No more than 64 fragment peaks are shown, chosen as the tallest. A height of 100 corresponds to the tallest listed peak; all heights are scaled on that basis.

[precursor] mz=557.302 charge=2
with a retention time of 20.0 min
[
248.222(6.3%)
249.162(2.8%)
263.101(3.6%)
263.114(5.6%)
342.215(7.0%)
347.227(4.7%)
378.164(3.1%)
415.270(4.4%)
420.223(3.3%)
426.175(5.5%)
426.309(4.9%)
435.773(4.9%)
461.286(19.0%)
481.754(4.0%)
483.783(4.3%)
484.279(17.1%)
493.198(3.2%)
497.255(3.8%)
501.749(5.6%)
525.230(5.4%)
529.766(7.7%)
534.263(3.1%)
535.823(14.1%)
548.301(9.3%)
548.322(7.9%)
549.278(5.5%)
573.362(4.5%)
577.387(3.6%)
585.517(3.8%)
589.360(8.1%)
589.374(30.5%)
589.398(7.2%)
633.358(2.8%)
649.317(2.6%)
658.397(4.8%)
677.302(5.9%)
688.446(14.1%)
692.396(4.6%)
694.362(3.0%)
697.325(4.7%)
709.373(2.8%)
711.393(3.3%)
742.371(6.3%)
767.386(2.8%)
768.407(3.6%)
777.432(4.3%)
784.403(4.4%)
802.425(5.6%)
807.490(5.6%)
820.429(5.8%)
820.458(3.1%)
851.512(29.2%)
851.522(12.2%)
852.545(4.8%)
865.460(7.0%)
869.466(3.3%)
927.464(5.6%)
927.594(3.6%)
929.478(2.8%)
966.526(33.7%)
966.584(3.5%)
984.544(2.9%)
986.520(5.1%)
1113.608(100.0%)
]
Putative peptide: FDYVKGGVTK
How sure: 0.99
Chemical formula: C52H80N12O15
Theoretical neutral mass: 1112.5866 Da
Matched intensity: 23%
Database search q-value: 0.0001
Measured neutral mass: 1112.589 Da
Labelled peaks: 966.526 (y9), 851.512 (y8), 688.446 (y7), 548.301 (parent-H2O++), 589.360 (y6), 342.215 (int VKGG), 525.230 (b4), 347.227 (y3), 263.101 (b2), 378.164 (int DYV), 767.386 (b7)

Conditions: The sample is from Arabidopsis thaliana. The peptides result from digestion with trypsin. For these measurements the instrument was timsTOF Pro and fragmentation was done by CID.